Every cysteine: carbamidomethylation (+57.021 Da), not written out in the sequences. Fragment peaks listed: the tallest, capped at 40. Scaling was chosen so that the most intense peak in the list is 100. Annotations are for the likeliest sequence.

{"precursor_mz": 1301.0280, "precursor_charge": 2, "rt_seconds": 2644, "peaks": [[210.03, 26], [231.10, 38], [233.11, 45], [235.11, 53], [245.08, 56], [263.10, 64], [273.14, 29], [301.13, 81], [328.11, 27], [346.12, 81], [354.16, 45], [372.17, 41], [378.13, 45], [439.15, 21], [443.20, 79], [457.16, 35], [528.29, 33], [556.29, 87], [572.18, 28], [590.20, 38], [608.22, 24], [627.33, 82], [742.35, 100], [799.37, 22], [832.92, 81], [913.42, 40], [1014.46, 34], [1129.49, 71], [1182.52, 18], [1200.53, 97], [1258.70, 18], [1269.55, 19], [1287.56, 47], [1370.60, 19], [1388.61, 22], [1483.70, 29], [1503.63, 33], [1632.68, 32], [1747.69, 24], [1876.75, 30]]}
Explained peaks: 233.11 is y2, 301.13 is b2, 372.17 is b3, 443.20 is b4, 556.29 is b5, 627.33 is b6, 742.35 is b7, 799.37 is b8, 913.42 is b9, 1014.46 is b10, 1129.49 is b11, 1200.53 is b12, 1287.56 is b13, 1388.61 is b14, 1503.63 is b15, 1632.68 is b16, 1876.75 is b18, 354.16 is b3-H2O, 1182.52 is b12-H2O, 1269.55 is b13-H2O, 1370.60 is b14-H2O, 273.14 is a2, 528.29 is a5, 231.10 is internal ET, 235.11 is internal YA, 245.08 is internal DE, 263.10 is internal DF, 328.11 is internal TDE-H2O, 346.12 is internal TDE, 378.13 is internal DFD
Ranking: {"HYAALADGNTDASTDEDETEDFDV": 0.99}
Mods: none | Chemical formula: C107H153N27O49 | Mass error: +4.0 ppm | Bonds covered: 17 of 23 | Protein's organism: Candidatus Nitrospira | Measured neutral mass: 2600.041 Da

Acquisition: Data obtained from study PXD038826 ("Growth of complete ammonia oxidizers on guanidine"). The sample was sourced from Candidatus Nitrospira inopinata. Digest: trypsin. The peptide ions were fragmented by HCD; the mass spectrometer was Q Exactive HF.